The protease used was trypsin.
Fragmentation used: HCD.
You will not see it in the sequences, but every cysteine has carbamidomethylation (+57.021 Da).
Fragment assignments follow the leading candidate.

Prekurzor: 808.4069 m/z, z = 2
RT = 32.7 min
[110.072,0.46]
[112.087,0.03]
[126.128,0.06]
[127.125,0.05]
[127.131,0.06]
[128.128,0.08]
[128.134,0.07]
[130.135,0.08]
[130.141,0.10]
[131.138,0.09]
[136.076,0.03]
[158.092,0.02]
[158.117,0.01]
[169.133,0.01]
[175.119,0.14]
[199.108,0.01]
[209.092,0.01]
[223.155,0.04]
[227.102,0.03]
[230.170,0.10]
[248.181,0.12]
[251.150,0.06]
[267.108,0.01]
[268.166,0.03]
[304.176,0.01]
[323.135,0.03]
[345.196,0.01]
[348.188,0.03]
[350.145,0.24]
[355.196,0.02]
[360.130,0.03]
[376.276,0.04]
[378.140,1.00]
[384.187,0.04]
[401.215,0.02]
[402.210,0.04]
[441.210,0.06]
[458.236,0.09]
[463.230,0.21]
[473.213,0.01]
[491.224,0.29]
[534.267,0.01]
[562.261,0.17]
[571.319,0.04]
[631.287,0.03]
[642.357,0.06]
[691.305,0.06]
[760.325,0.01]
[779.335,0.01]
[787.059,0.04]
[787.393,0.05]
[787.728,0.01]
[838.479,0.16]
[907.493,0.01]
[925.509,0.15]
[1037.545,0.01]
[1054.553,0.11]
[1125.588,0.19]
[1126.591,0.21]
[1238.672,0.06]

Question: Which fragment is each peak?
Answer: 175.119 y1+, 401.215 y3+, 458.236 y4+, 571.319 y5+, 642.357 y6+, 838.479 y8+, 925.509 y9+, 1054.553 y10+, 1125.588 y11+, 1238.672 y12+, 378.140 b3+, 491.224 b4+, 562.261 b5+, 691.305 b6+, 158.092 y1-NH3+, 384.187 y3-NH3+, 441.210 y4-NH3+, 907.493 y9-H2O+, 360.130 b3-H2O+, 473.213 b4-H2O+, 760.325 b7-H2O+, 350.145 a3+, 463.230 a4+, 534.267 a5+, 199.108 int PE-CO, 209.092 int PE-H2O, 223.155 int HL-CO, 227.102 int PE, 251.150 int HL, 267.108 int EH, 268.166 int PVA, 355.196 int SPVA, 110.072 H immonium, 112.087 R-NH3 immonium, 1126.591 y11+ 13C

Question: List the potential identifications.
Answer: (-17.03)-QEHLAESPVALGPER
Conf.: 99%